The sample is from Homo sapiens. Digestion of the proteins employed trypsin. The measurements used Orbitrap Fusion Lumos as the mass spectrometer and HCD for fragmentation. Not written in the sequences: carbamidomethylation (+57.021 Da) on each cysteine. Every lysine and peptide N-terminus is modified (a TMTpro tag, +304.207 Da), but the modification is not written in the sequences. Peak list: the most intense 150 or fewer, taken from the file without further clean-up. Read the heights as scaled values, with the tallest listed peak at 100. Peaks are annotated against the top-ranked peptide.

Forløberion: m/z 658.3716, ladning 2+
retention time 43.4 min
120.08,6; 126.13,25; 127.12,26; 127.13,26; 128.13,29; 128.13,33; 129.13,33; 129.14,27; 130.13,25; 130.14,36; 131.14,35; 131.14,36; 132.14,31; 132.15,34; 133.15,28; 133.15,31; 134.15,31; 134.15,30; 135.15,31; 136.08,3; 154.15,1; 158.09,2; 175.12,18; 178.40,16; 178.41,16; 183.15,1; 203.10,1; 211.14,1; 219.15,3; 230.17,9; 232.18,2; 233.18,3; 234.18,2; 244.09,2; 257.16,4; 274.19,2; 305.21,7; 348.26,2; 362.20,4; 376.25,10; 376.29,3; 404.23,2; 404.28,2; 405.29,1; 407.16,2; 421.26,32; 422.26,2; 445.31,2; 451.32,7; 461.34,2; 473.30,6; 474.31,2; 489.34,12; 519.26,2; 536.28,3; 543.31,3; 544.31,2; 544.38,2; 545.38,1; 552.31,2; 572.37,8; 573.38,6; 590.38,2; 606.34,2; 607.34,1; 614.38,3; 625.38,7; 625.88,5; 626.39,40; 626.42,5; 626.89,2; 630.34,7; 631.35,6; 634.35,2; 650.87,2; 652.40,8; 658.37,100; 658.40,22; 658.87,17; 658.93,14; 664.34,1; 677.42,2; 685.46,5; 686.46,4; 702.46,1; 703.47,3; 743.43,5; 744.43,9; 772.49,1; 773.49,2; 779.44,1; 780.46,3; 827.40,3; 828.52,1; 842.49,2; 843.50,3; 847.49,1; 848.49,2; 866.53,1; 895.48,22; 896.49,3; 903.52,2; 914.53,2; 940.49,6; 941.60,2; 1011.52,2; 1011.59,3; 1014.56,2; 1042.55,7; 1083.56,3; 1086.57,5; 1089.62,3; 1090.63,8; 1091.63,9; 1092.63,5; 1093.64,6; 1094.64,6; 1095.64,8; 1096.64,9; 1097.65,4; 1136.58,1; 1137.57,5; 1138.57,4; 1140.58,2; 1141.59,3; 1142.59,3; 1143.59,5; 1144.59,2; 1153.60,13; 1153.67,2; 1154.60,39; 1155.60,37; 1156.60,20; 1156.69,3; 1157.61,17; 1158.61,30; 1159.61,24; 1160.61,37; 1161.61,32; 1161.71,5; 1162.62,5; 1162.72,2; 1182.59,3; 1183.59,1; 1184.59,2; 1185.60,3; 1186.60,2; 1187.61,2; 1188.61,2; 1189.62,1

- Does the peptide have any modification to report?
  No.

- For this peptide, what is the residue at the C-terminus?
  The residue is arginine (R).

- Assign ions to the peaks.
  y_1 (175.12); y_2 (274.19); y_3 (421.26); y_4 (536.28); y_5 (664.34); y_6 (827.40); y_7 (940.49); b_1 (376.25); b_2 (489.34); b_3 (652.40); b_4 (780.46); b_5 (895.48); b_6 (1042.55); y_1-NH3 (158.09); y_2-NH3 (257.16); y_3-NH3 (404.23); y_4-NH3 (519.26); a_1 (348.26); a_2 (461.34); a_6 (1014.56); prec++ (658.37); int YQD (407.16); imm. F (120.08); imm. Y (136.08); cleaved tag (305.21); reporter ion (126.13); reporter ion (127.12); reporter ion (127.13); reporter ion (128.13); reporter ion (128.13); reporter ion (129.13); reporter ion (129.14); reporter ion (130.13); reporter ion (130.14); reporter ion (131.14); reporter ion (131.14); reporter ion (132.14); reporter ion (132.15); reporter ion (133.15); reporter ion (133.15); reporter ion (134.15); reporter ion (134.15); reporter ion (135.15); y_3 isotope (422.26); prec++ isotope (658.87); b_5 isotope (896.49)

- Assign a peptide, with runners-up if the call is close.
  ALYQDFVR
Reliability: 99%
Runners-up: n/a

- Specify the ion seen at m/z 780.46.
  At m/z 780.46 the ion is b_4, which denotes the first 4 residues (ALYQ), charge 1+.